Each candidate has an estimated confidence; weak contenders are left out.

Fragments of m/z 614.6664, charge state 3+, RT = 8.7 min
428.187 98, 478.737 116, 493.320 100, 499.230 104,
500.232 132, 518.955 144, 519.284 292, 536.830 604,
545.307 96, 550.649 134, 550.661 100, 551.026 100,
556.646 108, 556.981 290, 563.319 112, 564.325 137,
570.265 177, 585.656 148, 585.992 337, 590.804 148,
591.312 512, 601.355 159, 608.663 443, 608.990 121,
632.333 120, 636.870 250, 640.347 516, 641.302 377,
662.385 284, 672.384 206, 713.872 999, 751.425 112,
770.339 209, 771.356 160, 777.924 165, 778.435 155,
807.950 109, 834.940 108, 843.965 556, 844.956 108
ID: SSLKFVPKGKEAAASQGH (almost certain, 99%)
Chemical formula: C81H132N24O25
Calculated mass: 1840.9795 Da
Precursor mass error: -1.2 ppm
Share of listed intensity explained: 67%
Bond coverage: 13 of 17
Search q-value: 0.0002
Protein match: Methionine-R-sulfoxide reductase B1 (Msrb1, Q9JLC3)
Protein positions: 99-116
Species: Mus musculus
Precursor neutral mass: 1840.977 Da
Fragment annotation: y4 = 428.19; y5 = 499.23; y15(3+) = 518.96; b10(2+) = 536.83; b5-H2O = 545.31; y16(3+) = 556.65; b5 = 563.32; y6 = 570.27; y17(3+) = 585.66; y12(2+) = 590.80; b11(2+) = 601.36; parent-H2O(3+) = 608.66; parent-NH3(3+) = 608.99; b12(2+) = 636.87; y13(2+) = 640.35; y7 = 641.30; b6 = 662.39; b13(2+) = 672.38; y14(2+) = 713.87; b15(2+) = 751.43; y8 = 770.34; y15(2+) = 777.92; b17(2+) = 843.97

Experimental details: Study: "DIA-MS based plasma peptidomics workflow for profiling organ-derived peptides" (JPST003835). Species of origin: Mus musculus. The sample: material: pancreas; extract: endogenous peptide extract. The experiment did not involve protease digestion of the sample. Recorded on timsTOF HT.